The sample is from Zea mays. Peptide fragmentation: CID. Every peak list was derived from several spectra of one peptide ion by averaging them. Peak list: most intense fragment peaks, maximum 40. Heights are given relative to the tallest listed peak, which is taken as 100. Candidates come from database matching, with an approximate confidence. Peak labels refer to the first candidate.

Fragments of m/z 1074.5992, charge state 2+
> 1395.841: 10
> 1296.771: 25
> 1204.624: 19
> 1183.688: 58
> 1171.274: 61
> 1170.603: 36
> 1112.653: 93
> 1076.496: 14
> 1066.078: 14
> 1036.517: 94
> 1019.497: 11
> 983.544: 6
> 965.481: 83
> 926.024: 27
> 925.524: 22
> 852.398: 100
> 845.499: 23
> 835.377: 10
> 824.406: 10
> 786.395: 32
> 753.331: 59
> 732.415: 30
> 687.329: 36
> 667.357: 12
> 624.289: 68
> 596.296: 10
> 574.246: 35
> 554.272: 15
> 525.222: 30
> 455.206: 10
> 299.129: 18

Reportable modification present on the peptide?
No modification to report.

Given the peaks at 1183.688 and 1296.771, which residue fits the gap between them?
The gap is 113.083, which matches leucine or isoleucine (L/I), residue mass 113.084.

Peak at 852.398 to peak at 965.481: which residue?
The interval measures 113.083 and matches leucine or isoleucine (L/I), residue mass 113.084.

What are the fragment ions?
y7 732.415 | y8 +I 845.499 | y11 +PAV 1112.653 | y12 +A 1183.688 | y13 +I 1296.771 | y14 +V 1395.841 | y18 2+ 925.524 | b3 +PSN 299.129 | b5 +PE 525.222 | b6 +V 624.289 | b7 +E 753.331 | b8 +V 852.398 | b9 +I 965.481 | b10 +A 1036.517 | b8-NH3 835.377 | b10-NH3 1019.497 | a6 596.296 | a8 824.406 | parent-NH3 2+ 1066.078 | internal PEVE 455.206 | internal PEVEV 554.272 | internal PEVEVI 667.357 | y18 2+ iso1 926.024

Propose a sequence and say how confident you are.
PSNPEVEVIAPAVIGTTNVLK
Estimated probability: 99%

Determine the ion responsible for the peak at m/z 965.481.
The ion at m/z 965.481 is b9, corresponding to the first 9 residues (PSNPEVEVI), charge 1+.

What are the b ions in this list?
b3, b5, b6, b7, b8, b9 and b10.

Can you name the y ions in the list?
y7, y8, y11, y12, y13, y14 and y18.